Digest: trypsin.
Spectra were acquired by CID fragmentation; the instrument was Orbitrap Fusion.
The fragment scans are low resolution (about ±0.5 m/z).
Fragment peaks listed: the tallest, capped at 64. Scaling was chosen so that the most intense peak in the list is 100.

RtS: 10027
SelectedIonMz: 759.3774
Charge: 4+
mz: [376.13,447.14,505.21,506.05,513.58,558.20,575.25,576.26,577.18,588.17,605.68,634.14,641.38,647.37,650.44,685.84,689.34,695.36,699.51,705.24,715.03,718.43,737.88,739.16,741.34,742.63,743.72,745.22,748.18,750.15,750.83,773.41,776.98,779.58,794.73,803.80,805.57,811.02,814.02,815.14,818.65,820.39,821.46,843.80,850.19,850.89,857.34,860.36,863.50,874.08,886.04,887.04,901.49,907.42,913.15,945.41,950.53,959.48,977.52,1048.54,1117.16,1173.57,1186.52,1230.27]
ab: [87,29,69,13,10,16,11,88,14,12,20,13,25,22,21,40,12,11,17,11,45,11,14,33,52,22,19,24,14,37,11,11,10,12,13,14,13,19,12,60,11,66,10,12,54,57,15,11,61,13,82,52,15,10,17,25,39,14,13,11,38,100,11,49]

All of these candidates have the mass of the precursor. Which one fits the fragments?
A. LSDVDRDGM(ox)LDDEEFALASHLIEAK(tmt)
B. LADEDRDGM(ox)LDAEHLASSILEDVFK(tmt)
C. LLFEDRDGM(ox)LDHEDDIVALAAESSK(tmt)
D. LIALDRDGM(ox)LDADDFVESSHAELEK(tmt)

A - LSDVDRDGM(ox)LDDEEFALASHLIEAK(tmt). b and y ion matches: 26 for A, 8 for B, 7 for C and 9 for D.

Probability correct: 99%
Annotated peaks: y1+ (376.13) | y2+ (447.14) | y3+ (576.26) | y4+ (689.34) | y10++ (641.38) | y11++ (715.03) | y12++ (779.58) | y13++ (843.80) | y14++ (901.49) | b13++ (739.16) | b14++ (803.80) | b16++ (913.15) | b19++ (1048.54) | b20++ (1117.16) | b21++ (1173.57) | b22++ (1230.27) | b22+++ (820.39) | b23+++ (863.50) | y3-H2O+ (558.20) | b14-H2O++ (794.73) | y3+ M+1 (577.18)